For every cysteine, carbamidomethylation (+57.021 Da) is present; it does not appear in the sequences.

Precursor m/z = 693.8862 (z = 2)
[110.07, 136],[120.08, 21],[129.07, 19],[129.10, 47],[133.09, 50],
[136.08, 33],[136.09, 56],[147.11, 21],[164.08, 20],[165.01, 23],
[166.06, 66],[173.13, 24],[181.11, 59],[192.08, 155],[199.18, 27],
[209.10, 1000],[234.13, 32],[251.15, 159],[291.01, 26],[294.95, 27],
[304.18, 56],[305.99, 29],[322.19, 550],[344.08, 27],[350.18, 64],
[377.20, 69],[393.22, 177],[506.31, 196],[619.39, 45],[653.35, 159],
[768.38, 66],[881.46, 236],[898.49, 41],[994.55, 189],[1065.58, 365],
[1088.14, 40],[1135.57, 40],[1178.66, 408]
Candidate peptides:
1. AHLALIDYLTQ(+0.98)K [99%]
Mods: deamidation on Q11 | Theoretical neutral mass: 1385.7555 Da | Precursor mass error: +1.7 ppm | Measured neutral mass: 1385.758 Da
Annotated peaks:
* 110.07 = imm. H
* 129.10 = y_1-H2O
* 136.08 = imm. Y
* 147.11 = y_1
* 181.11 = a_2
* 209.10 = b_2
* 251.15 = internal-HL
* 304.18 = b_3-H2O
* 322.19 = b_3
* 377.20 = y_3
* 393.22 = b_4
* 506.31 = b_5
* 619.39 = b_6
* 653.35 = y_5
* 768.38 = y_6
* 881.46 = y_7
* 994.55 = y_8
* 1065.58 = y_9
* 1178.66 = y_10

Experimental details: Species sampled: Homo sapiens. Proteolytic enzyme: trypsin. Which fragmentation method? HCD.